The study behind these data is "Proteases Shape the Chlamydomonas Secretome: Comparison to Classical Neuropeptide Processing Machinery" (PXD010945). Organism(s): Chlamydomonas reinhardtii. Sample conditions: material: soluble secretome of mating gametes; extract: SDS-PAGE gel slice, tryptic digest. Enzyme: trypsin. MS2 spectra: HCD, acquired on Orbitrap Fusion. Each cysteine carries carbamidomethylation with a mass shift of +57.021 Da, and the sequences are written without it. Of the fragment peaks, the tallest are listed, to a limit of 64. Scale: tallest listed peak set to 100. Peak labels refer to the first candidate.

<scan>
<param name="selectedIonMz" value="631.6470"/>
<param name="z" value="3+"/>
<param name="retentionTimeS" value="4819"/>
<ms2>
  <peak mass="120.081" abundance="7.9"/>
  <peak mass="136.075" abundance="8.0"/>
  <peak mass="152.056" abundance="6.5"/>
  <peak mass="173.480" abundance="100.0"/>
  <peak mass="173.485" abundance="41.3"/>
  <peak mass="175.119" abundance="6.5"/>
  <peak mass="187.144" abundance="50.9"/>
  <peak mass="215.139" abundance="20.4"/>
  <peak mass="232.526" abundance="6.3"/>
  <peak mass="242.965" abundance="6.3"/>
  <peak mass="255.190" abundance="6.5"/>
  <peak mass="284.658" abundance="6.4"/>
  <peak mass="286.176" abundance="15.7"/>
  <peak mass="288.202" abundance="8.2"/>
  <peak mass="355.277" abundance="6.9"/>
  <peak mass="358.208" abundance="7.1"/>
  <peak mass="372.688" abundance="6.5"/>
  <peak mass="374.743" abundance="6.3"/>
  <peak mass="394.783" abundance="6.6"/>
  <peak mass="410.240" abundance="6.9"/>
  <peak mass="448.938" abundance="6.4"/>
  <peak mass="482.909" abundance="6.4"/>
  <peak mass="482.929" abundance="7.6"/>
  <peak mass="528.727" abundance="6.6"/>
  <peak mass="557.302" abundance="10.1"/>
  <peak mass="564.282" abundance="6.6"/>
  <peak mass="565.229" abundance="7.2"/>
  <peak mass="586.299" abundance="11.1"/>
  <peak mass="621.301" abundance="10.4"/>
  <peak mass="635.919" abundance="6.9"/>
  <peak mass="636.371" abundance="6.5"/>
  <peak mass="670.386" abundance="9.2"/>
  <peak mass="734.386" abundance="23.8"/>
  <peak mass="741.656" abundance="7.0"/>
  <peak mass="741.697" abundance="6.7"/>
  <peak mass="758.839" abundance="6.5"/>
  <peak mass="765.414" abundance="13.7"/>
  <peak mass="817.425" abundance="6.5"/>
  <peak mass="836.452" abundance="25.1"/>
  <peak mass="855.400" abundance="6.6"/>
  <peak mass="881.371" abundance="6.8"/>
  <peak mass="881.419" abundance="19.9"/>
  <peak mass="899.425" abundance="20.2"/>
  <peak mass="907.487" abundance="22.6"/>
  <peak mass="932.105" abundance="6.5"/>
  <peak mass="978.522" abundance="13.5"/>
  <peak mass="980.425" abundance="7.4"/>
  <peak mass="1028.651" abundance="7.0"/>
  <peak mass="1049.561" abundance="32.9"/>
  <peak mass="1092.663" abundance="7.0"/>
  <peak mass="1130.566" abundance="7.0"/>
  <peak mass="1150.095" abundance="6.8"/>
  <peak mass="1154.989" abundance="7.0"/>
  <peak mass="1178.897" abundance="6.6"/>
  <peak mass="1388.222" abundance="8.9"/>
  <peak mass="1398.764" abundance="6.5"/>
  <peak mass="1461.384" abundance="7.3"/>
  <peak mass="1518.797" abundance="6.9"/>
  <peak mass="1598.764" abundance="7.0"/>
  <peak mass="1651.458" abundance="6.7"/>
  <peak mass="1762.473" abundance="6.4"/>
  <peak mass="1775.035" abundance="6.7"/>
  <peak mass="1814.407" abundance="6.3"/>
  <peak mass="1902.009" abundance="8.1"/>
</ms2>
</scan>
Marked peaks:
136.075	Imm-Y
175.119	y1
286.176	b3
288.202	y2
557.302	y5-CH4SO
564.282	y4
586.299	b5
621.301	y5
670.386	y6-CH4SO
734.386	y6
817.425	y7-CH4SO
881.419	y7
899.425	b8
Plausible peptides:
1. LATHYPDTLM(ox)LGM(ox)EIR [very high]
Mods: oxidation on M10 and oxidation on M13 | Chemical formula: C82H133N21O26S2 | Precursor error: +1.0 ppm | Intensity explained: 20% | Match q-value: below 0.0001 | Protein: tRNA (guanine-N(7)-)-methyltransferase (CHLRE_07g314550v5, A0A2K3DIL4) | Residues: 121-136 | Protein's organism: Chlamydomonas reinhardtii | Neutral mass: 1891.919 Da | Order not fixed by the main ion series: L1-T3, H4-Y5, P6-T8, M13-E14
Probable second peptide in the scan: TLAAAAEYAALAK, charge 2, m/z 632.35; its peaks: b2 215.139, y6 636.371, y7 765.414, y8 836.452, y9 907.487, y10 978.522, y11 1049.561